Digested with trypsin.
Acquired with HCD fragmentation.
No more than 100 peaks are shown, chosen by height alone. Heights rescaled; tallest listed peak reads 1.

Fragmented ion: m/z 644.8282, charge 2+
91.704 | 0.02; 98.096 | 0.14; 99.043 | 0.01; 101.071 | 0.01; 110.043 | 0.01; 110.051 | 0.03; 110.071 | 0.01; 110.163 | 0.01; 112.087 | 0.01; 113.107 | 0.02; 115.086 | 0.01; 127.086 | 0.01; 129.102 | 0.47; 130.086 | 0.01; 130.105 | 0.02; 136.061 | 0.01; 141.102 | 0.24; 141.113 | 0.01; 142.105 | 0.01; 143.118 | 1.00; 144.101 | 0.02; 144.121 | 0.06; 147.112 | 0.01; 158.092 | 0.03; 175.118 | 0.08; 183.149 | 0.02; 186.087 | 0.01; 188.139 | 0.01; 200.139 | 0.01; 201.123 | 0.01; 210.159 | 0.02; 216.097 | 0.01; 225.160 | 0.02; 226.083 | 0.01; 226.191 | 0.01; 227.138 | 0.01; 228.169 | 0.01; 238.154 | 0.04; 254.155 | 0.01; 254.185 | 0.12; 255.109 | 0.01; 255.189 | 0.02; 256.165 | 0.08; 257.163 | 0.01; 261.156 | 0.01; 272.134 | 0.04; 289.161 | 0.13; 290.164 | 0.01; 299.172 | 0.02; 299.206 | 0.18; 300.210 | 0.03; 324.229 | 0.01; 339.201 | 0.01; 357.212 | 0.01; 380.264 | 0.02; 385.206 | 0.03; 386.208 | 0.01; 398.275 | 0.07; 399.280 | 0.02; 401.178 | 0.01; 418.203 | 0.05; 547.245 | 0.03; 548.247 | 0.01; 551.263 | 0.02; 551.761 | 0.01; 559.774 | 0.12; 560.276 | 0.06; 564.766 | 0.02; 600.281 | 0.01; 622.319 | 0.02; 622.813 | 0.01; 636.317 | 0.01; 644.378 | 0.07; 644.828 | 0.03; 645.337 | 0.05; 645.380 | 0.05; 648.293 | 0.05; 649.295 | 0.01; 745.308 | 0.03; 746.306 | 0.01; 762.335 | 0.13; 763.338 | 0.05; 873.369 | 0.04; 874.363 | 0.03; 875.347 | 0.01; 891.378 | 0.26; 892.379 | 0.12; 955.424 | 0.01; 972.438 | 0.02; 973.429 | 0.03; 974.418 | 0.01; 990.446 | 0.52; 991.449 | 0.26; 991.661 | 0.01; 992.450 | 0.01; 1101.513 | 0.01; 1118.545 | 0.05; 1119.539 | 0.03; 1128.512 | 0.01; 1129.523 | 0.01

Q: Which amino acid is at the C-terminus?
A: Arginine (R)

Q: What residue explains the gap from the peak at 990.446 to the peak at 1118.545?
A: Subtraction gives 128.099, which matches the residue mass of lysine (K) (128.095).

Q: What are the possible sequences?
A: (+57.02)-IKVENTEENR - 85%; alternatively another sequence or form - 15%

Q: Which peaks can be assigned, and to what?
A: 112.087 [Imm-R-NH3], 143.118 [a1], 144.121 [a1 iso1], 158.092 [y1-NH3], 175.118 [y1], 216.097 [int. NT], 228.169 [int. KV], 272.134 [y2-NH3], 289.161 [y2], 290.164 [y2 iso1], 299.206 [b2], 300.210 [b2 iso1], 339.201 [int. KVE-H2O], 357.212 [int. KVE], 380.264 [b3-H2O], 398.275 [b3], 399.280 [b3 iso1], 401.178 [y3-NH3], 418.203 [y3], 547.245 [y4], 548.247 [y4 iso1], 551.263 [y9-NH3++], 551.761 [y9-NH3++ iso1], 559.774 [y9++], 560.276 [y9++ iso1], 636.317 [precursor-NH3++], 644.828 [precursor++], 648.293 [y5], 649.295 [y5 iso1], 745.308 [y6-NH3], 746.306 [y6-NH3 iso1], 762.335 [y6], 763.338 [y6 iso1], 873.369 [y7-H2O], 891.378 [y7], 892.379 [y7 iso1], 972.438 [y8-H2O], 990.446 [y8], 991.449 [y8 iso1], 992.450 [y8 iso2], 1101.513 [y9-NH3], 1118.545 [y9], 1119.539 [y9 iso1]